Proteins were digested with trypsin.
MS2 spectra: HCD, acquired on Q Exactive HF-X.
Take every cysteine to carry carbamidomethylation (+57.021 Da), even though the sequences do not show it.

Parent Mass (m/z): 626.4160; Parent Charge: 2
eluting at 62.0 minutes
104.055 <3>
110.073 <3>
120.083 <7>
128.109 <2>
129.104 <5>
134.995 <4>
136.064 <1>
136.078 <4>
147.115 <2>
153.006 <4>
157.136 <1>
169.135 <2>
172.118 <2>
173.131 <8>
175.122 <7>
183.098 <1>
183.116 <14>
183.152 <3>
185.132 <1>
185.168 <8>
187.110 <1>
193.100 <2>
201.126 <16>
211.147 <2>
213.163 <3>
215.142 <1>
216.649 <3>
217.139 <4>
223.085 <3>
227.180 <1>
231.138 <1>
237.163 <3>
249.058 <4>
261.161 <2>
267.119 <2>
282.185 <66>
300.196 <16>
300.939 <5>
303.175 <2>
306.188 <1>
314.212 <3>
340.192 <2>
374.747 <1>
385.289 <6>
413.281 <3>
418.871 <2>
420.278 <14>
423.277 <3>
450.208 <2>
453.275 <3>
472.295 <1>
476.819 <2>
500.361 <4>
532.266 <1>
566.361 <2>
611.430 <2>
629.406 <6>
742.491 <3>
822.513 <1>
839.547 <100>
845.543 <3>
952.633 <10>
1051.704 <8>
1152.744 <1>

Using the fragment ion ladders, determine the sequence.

Precursor m/z 626.4160 at 2+ works out to 1250.817 Da neutral mass.

Take water plus a proton (19.018) as the start and read the y series from the C-terminus:
y1 175.122: +156.104 = R
y(n) 500.361: +325.239 = an unassigned stretch
y(n) 629.406: +129.045 = E
y(n) 742.491: +113.085 = L/I
y(n) 839.547: +97.056 = P
y(n) 952.633: +113.086 = L/I
y(n) 1051.704: +99.071 = V
y(n) 1152.744: +101.040 = T
Last y ion to MH+: 99.08 = V

b ions, from the N-terminus, starting at a proton (1.007):
b2 201.126: +200.119 = a gap that may be L/I + S, or T + V (this step gives no order)
b3 300.196: +99.070 = V
b4 413.281: +113.085 = L/I

That gives VTVLPLE[325.239 Da]R; these steps do not settle the rest. Mass does not tell L from I, so L stands for either.

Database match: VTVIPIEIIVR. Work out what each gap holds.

- IIV: calculated 325.237, observed 325.239
Peptide mass: 1250.796 Da (calculated).

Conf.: 99%
Ion assignments: 173.131 = a2, 175.122 = y1, 183.116 = b2-H2O, 183.152 = internal IP-CO, 185.168 = internal VI-CO, 201.126 = b2, 211.147 = internal IP, 213.163 = internal VI, 227.180 = internal II, 282.185 = b3-H2O, 300.196 = b3, 314.212 = internal TVI, 340.192 = internal PIE, 385.289 = a4, 413.281 = b4, 420.278 = y7²⁺, 453.275 = internal IPIE, 476.819 = y8²⁺, 500.361 = y4, 566.361 = internal PIEII, 629.406 = y5, 742.491 = y6, 822.513 = y7-NH3, 839.547 = y7, 952.633 = y8, 1051.704 = y9, 1152.744 = y10